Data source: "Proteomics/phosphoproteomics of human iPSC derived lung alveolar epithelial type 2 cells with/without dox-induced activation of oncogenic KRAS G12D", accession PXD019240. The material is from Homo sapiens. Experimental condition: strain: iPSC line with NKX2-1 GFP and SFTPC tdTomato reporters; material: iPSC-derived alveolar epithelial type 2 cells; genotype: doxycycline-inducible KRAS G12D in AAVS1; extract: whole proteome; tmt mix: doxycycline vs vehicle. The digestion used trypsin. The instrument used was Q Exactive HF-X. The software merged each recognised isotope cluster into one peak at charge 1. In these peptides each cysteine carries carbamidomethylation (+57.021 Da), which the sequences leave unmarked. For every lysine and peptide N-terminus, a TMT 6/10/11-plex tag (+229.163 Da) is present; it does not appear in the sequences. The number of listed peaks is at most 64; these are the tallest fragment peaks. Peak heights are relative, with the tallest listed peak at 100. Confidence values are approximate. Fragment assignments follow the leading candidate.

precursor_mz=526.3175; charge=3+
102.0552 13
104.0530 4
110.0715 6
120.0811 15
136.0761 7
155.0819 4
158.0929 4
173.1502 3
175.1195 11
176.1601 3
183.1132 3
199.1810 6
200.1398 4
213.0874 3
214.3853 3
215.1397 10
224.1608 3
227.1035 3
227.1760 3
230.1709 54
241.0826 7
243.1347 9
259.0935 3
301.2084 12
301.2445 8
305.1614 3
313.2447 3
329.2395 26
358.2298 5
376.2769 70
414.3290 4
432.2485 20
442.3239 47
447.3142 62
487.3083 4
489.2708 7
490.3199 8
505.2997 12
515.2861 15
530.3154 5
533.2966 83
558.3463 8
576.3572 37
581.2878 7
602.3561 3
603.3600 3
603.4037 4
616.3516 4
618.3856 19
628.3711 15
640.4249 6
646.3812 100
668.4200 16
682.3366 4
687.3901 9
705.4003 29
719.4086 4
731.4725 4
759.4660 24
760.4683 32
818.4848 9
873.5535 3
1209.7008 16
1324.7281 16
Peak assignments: 376.2769 y1, 447.3142 y2, 224.1608 y2²⁺, 576.3572 y3, 705.4003 y4, 818.4848 y5, 301.2084 b1, 432.2485 b2, 533.2966 b3, 646.3812 b4, 759.4660 b5, 558.3463 y3-H2O, 687.3901 y4-H2O, 515.2861 b3-H2O, 628.3711 b4-H2O, 505.2997 a3, 618.3856 a4, 731.4725 a5, 199.1810 IL-CO internal, 215.1397 TI internal, 227.1760 IL internal, 241.0826 EE-H2O internal, 243.1347 LE internal, 259.0935 EE internal, 102.0552 imm. E, 104.0530 imm. M, 230.1709 cleaved tag
Best hit: AMTILLEEAK
Certainty: 0.99
PTMs: only the fixed ones | Formula: C65[13C]8H127N13[15N]2O20S | Mass error: -0.3 ppm | Bond coverage: 9 of 9 | Protein: Double-stranded RNA-specific adenosine deaminase (ADAR, P55265) | Location: 565-574 | Taxon: Homo sapiens | Order not fixed by the main ion series: none